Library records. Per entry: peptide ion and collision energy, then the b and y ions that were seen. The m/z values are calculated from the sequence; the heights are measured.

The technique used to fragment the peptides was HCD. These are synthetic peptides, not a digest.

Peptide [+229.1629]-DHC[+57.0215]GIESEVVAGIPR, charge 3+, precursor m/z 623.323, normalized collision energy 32
175.119  240 = y1
241.632  40 = b2(2+)
272.172  200 = y2
321.647  140 = b3(2+)
345.197  80 = b1
350.158  760 = b4(2+)
385.256  50 = y3
406.700  360 = b5(2+)
442.277  570 = y4
471.221  690 = b6(2+)
482.256  250 = b2
513.314  860 = y5
514.737  370 = b7(2+)
579.258  1000 = b8(2+)
612.383  950 = y6
628.793  460 = b9(2+)
642.287  70 = b3
678.327  90 = b10(2+)
699.308  220 = b4
711.451  440 = y7
713.845  30 = b11(2+)
812.392  140 = b5
840.494  160 = y8
927.526  360 = y9
941.435  90 = b6
1056.568  220 = y10
1157.509  50 = b8

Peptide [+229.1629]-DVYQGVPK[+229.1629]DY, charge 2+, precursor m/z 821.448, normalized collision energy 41
345.197  1000 = b1
444.266  440 = b2
607.329  260 = b3
654.366  60 = y3
730.911  20 = b9(2+)
735.387  240 = b4
751.419  520 = y4
792.409  400 = b5
850.487  20 = y5
891.477  90 = b6
907.509  40 = y6
1198.631  10 = y8

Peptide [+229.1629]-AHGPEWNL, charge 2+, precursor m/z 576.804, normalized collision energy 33
132.102  20 = y1
246.145  130 = y2
296.674  70 = b4(2+)
301.207  100 = b1
361.195  1000 = b5(2+)
438.266  400 = b2
454.235  510 = b6(2+)
495.288  340 = b3
511.256  860 = b7(2+)
592.340  20 = b4
658.320  20 = y5
715.341  20 = y6
721.383  380 = b5
907.462  80 = b6
1021.505  10 = b7